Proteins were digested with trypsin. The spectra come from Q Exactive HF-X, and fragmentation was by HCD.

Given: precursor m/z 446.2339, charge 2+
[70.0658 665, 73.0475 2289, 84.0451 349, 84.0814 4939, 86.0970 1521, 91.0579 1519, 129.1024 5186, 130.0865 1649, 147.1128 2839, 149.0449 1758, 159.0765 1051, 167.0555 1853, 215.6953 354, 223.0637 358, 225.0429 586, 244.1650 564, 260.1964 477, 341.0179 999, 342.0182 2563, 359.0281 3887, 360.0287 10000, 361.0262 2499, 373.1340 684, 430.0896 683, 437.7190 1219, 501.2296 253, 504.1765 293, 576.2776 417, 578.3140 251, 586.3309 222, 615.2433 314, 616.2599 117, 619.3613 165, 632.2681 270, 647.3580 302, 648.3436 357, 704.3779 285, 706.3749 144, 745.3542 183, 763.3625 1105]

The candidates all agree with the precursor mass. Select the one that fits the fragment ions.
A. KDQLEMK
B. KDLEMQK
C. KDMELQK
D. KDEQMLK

KDEQMLK, listed as D. Matched b and y ions: 4 for A, 4 for B, 4 for C and 7 for D.

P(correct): 99%
Annotation: y1 +K 147.1128, y2 +L 260.1964, y5 +EQM 648.3436, y6 +D 763.3625, b4 501.2296, b5 +M 632.2681, b6 +L 745.3542, y1-H2O 129.1024, y1-NH3 130.0865, b5-NH3 615.2433, precursor-NH3^2+ 437.7190, E-H2O immonium 84.0451, K-NH3 immonium 84.0814, L/I immonium 86.0970